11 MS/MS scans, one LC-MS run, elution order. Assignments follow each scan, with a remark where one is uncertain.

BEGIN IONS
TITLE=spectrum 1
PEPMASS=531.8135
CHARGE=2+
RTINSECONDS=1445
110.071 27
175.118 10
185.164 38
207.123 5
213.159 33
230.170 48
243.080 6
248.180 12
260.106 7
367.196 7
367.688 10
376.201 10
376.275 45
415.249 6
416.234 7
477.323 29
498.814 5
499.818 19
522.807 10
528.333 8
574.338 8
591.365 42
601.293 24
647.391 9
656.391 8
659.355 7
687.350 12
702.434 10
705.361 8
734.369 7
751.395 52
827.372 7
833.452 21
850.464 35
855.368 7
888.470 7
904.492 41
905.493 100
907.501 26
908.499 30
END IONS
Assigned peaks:
y1	376.275
y2	477.323
y3	591.365
y4	751.395
y4++	376.201
y5	850.464
b2	213.159
b6	687.350
y3-NH3	574.338
y4-NH3	734.369
y4-H2O++	367.196
y4-NH3++	367.688
a2	185.164
a6	659.355
prec-H2O++	522.807
int(VC[Carbamidomethyl])	260.106
whole tag	230.170
Peptide call: VIVC[Carbamidomethyl]NTK[TMT6plex] (prob. 0.99)

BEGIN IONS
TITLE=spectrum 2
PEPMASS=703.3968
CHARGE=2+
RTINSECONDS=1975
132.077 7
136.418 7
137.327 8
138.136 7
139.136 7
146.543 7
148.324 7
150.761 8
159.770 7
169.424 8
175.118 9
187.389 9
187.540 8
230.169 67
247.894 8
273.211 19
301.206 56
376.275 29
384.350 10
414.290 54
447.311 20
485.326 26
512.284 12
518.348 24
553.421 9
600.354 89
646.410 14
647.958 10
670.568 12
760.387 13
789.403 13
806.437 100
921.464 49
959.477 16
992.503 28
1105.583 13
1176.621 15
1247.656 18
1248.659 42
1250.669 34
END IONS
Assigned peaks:
y1	376.275
y2	447.311
y3	518.348
y4	646.410
y5	806.437
y6	921.464
y7	992.503
y8	1105.583
b1	301.206
b2	414.290
b3	485.326
b4	600.354
b5	760.387
b7	959.477
a1	273.211
whole tag	230.169
Peptide call: [TMT6plex]-ALAN[Deamidated]C[Carbamidomethyl]QAAK[TMT6plex] (prob. 0.99)

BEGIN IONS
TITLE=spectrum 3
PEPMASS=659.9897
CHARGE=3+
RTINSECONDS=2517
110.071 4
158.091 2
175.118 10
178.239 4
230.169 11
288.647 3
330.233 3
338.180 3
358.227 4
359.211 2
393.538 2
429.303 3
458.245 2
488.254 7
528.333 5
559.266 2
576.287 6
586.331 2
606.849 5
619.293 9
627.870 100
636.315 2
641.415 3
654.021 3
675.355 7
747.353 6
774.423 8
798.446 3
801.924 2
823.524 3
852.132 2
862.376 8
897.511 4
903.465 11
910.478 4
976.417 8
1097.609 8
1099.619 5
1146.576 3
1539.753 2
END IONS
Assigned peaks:
y1	175.118
y2	338.180
y4	576.287
y4++	288.647
y5	675.355
y6	774.423
y7	903.465
b1	359.211
b2	488.254
b3	619.293
b4	747.353
b5	862.376
b6	976.417
y1-NH3	158.091
y4-NH3	559.266
H immonium	110.071
whole tag	230.169
Peptide call: [TMT6plex]-EEMQN[Deamidated]NVEVVHTYR (prob. 0.95)

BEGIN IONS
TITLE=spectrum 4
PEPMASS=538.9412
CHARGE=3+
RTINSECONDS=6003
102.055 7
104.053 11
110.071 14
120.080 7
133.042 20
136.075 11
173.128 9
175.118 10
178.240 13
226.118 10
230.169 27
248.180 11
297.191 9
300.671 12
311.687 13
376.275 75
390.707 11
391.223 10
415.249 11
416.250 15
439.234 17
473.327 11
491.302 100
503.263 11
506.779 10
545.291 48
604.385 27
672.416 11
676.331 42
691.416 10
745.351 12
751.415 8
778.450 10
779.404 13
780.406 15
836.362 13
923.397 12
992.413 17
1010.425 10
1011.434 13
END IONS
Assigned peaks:
y1	376.275
y2	491.302
y3	604.385
y4	691.416
y5	778.450
b1	416.250
b2	545.291
b3	676.331
b4	836.362
b5	923.397
b6	1010.425
b6-H2O	992.413
E immonium	102.055
M immonium	104.053
C(cam) immonium	133.042
whole tag	230.169
b6 iso1	1011.434
Peptide call: [TMT6plex]-WEMC[Carbamidomethyl]SSIDK[TMT6plex] with an M+1 precursor (prob. 0.99)

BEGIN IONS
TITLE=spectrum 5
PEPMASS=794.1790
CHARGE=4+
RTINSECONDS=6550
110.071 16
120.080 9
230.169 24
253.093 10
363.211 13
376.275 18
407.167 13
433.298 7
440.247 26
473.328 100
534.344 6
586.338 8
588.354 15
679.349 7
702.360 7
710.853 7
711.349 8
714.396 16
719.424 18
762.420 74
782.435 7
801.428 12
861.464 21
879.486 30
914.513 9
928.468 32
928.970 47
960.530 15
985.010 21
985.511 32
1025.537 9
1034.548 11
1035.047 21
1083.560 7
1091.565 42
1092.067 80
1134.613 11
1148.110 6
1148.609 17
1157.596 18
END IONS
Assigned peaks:
y1	376.275
y2	473.328
y3	588.354
y4++	363.211
y5	782.435
y6	879.486
y6++	440.247
b5	702.360
b6	801.428
b7	914.513
b9	1157.596
b15++	928.468
b16++	985.010
b17++	1034.548
b18++	1091.565
b19++	1148.110
b8-NH3	1025.537
int(HD)	253.093
int(PGHD)	407.167
H immonium	110.071
whole tag	230.169
b15++ iso1	928.970
b16++ iso1	985.511
b17++ iso1	1035.047
b18++ iso1	1092.067
Peptide call: [TMT6plex]-QGAESVLQN[Deamidated]GLRQEDLVNIPGHDPK[TMT6plex] (prob. 0.98)

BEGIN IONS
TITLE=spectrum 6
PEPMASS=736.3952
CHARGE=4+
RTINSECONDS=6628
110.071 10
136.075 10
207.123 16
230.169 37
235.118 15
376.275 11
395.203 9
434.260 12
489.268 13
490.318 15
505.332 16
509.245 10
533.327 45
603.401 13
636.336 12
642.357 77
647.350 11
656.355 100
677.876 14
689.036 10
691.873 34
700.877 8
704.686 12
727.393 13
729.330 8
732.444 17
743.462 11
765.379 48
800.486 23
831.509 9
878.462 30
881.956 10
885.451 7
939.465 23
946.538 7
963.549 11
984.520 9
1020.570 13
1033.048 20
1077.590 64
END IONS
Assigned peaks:
y1	376.275
y2	490.318
y3	603.401
y4	732.444
y5	831.509
y6	946.538
y13++	984.520
y14++	1033.048
y14+++	689.036
b2	489.268
b3	636.336
b4	765.379
b5	878.462
b11++	881.956
b14+++	704.686
int(PAEN[Deamidated]DK[TMT6plex])	885.451
H immonium	110.071
whole tag	230.169
Peptide call: [TMT6plex]-C[Carbamidomethyl]VFELPAEN[Deamidated]DK[TMT6plex]PHDVEINK[TMT6plex] (prob. 0.95)

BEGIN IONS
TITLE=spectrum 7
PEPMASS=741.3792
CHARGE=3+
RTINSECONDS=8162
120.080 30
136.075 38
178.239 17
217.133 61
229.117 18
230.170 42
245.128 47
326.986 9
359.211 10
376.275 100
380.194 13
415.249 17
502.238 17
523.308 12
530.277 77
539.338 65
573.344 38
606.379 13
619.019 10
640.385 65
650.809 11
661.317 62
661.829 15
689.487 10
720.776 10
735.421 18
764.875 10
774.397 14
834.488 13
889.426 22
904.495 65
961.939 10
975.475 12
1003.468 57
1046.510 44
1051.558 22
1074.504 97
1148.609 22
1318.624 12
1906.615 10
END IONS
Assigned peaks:
y1	376.275
y2	539.338
y3	640.385
y5	904.495
y6	1051.558
y7	1148.609
b2	415.249
b3	530.277
b4	661.317
b5	774.397
b6	889.426
b8	1003.468
b9	1074.504
b11	1318.624
a8	975.475
a9	1046.510
int(PF-CO)	217.133
int(LD)	229.117
int(PF)	245.128
F immonium	120.080
Y immonium	136.075
whole tag	230.170
Peptide call: [TMT6plex]-GQN[Deamidated]MLDGGAPFYTTYK[TMT6plex] (prob. 0.99)

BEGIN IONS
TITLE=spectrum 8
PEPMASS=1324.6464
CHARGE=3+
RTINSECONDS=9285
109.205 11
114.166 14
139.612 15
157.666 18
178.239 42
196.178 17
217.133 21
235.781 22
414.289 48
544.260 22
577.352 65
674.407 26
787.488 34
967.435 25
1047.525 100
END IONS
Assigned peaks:
y10	1047.525
b2	414.289
b3	577.352
b4	674.407
b5	787.488
Peptide call: [TMT6plex]-ALYPLMNVDDLYGTLYVPHDGTMDPAGTC[Carbamidomethyl]TALTR with an M+1 precursor (prob. 0.60)

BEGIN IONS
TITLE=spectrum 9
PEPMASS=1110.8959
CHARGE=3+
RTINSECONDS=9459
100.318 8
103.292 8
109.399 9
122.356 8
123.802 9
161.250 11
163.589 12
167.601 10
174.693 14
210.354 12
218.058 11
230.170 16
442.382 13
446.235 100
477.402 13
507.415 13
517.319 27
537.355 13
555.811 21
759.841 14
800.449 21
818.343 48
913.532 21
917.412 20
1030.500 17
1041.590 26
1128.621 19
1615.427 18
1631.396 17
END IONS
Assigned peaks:
y4	446.235
y7	818.343
y8	917.412
y9	1030.500
b3	517.319
b5	800.449
b6	913.532
b7	1041.590
b8	1128.621
int(C[Carbamidomethyl]G)	218.058
whole tag	230.170
Peptide call: [TMT6plex]-VSTPWLQSLTGAC[Carbamidomethyl]GVVDEAVLVC[Carbamidomethyl]PDPSSR with an M+1 precursor (prob. 0.90)

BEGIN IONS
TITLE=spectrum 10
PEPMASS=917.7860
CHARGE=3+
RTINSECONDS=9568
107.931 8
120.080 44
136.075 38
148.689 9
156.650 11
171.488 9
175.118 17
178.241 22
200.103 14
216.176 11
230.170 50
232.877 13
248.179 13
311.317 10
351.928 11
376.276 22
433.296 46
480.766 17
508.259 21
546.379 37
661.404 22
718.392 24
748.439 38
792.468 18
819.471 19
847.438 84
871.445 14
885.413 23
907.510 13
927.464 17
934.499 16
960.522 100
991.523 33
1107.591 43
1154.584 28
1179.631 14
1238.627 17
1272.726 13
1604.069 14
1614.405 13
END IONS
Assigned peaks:
y1	376.276
y2	433.296
y3	546.379
y4	661.404
y5	748.439
y6	819.471
y7	934.499
y8	991.523
y9	1154.584
b2	508.259
b4	718.392
b5	847.438
b6	960.522
b7	1107.591
b8	1238.627
int(AQ)	200.103
F immonium	120.080
Y immonium	136.075
whole tag	230.170
Peptide call: [TMT6plex]-DYPLELFMAQC[Carbamidomethyl]YGN[Deamidated]ASDLGK[TMT6plex] (prob. 0.99)

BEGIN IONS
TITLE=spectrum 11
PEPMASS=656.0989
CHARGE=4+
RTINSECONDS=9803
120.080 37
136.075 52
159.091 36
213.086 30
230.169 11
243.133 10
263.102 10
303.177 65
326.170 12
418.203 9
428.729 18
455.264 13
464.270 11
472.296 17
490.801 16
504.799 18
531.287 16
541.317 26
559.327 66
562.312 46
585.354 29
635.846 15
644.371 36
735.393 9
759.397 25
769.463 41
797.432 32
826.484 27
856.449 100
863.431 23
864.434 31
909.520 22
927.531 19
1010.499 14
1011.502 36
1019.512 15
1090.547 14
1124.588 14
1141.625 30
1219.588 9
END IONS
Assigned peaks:
y2	303.177
y3	418.203
y4	531.287
y5	644.371
y6	759.397
y7	856.449
y7++	428.729
y8	1019.512
y9	1090.547
y10	1219.588
b2	472.296
b3	559.327
b5	769.463
b6	826.484
b7	927.531
b9	1141.625
b3-H2O	541.317
b7-H2O	909.520
int(PD)	213.086
int(LE)	243.133
int(DF)	263.102
int(PDI)	326.170
F immonium	120.080
Y immonium	136.075
whole tag	230.169
Peptide call: [TMT6plex]-LESPLGTVDFLEAYPDILDQR with an M+1 precursor (prob. 0.99)

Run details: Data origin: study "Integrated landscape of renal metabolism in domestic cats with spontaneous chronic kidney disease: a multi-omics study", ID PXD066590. The sample was taken from Felis catus. Tissue bead-beaten in RIPA, spiked with beta-lactoglobulin, reduced, alkylated, acetone precipitated, trypsin/Lys-C digested, TMT 6-plex labelled, pooled, RP and SCX cleaned; nanoLC-MS/MS on Orbitrap Fusion Lumos, three injections per TMT set. Sample conditions: material: kidney cortex. Protein digestion was performed with trypsin. Data acquired on Orbitrap Fusion Lumos.